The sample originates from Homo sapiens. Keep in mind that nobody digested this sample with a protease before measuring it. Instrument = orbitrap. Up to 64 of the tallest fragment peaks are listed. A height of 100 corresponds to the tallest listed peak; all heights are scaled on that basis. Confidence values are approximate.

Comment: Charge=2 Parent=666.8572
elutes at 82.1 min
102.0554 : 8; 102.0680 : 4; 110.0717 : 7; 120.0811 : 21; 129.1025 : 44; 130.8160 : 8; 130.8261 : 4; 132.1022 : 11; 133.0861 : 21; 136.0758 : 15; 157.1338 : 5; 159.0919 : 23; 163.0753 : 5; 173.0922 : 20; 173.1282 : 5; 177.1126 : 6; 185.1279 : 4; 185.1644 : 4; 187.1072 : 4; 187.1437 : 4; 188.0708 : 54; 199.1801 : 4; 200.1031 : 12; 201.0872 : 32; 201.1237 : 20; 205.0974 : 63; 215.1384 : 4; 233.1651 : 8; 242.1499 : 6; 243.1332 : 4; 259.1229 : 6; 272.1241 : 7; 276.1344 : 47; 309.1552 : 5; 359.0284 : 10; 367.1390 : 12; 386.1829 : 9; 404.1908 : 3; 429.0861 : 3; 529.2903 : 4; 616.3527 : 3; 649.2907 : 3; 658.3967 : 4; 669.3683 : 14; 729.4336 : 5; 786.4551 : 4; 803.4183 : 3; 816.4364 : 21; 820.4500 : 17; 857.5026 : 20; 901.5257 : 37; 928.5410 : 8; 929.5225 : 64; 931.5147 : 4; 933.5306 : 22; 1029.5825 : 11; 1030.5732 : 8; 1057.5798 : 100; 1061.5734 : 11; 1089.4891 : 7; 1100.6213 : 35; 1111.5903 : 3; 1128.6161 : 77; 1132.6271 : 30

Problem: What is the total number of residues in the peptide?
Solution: It has 11 residues.

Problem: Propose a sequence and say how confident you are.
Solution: AEAQLRFIQAW
Estimated confidence: 99%
Not ruled out: nothing close

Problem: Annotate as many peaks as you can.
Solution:
* 205.0974 = y_1
* 276.1344 = y_2
* 404.1908 = y_3
* 820.4500 = y_6
* 933.5306 = y_7
* 1132.6271 = y_9
* 201.0872 = b_2
* 272.1241 = b_3
* 669.3683 = b_6
* 816.4364 = b_7
* 929.5225 = b_8
* 1057.5798 = b_9
* 529.2903 = b_9++
* 1128.6161 = b_10
* 386.1829 = y_3-H2O
* 803.4183 = y_6-NH3
* 1111.5903 = b_10-NH3
* 173.0922 = a_2
* 901.5257 = a_8
* 1029.5825 = a_9
* 1100.6213 = a_10
* 200.1031 = int. AQ
* 242.1499 = int. QL
* 102.0554 = immonium E
* 120.0811 = immonium F
* 159.0919 = immonium W

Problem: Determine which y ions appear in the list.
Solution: y1, y2, y3, y6, y7 and y9.

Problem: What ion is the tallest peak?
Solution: m/z 1057.5798 is due to b_9, that is, the first 9 residues (AEAQLRFIQ), charge 1+.

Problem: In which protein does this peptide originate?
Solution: Fermitin family homolog 3 (FERMT3, Q86UX7), residues 537 to 547.

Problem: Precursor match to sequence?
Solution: theoretical_mz=666.8566; error=+0.9 ppm.